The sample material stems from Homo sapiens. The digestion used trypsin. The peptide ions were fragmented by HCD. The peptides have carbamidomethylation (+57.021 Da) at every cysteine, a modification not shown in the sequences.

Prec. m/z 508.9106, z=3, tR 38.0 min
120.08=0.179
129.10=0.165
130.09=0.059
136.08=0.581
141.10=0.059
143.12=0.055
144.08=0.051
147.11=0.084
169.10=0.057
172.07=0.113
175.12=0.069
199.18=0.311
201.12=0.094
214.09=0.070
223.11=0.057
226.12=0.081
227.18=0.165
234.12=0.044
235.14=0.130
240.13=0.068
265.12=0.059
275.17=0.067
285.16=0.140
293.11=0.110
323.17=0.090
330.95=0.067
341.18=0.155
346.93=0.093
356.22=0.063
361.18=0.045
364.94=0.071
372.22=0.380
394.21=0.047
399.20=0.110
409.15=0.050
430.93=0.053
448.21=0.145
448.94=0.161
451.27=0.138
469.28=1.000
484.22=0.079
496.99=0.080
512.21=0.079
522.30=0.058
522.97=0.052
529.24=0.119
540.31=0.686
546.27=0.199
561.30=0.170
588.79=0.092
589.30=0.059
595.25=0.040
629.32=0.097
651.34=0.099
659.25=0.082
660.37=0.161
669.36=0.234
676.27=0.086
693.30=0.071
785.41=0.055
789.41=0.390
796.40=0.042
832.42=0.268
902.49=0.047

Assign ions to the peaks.
147.11 [y1] | 275.17 [y3] | 372.22 [y4] | 469.28 [y5] | 235.14 [y5 2+] | 540.31 [y6] | 669.36 [y7] | 832.42 [y8] | 172.07 [b2] | 285.16 [b3] | 399.20 [b4] | 546.27 [b5] | 693.30 [b6] | 129.10 [y1-H2O] | 130.09 [y1-NH3] | 201.12 [y2-NH3] | 651.34 [y7-H2O] | 529.24 [b5-NH3] | 676.27 [b6-NH3] | 144.08 [a2] | 141.10 [internal AP-CO] | 169.10 [internal AP] | 226.12 [internal PGA] | 265.12 [internal YE-CO] | 293.11 [internal YE] | 323.17 [internal APPG] | 409.15 [internal NFM[Oxidation]] | 120.08 [Imm-F] | 136.08 [Imm-Y]

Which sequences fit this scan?
NGLNFM[Oxidation]YEAPPGAK (firm)

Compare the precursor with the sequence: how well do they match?
Calculated m/z: 508.9099; error: +1.4 ppm.

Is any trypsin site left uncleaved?
Count: 0.

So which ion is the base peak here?
That peak, m/z 469.28, is y5: the last 5 residues (PPGAK), charge 1+.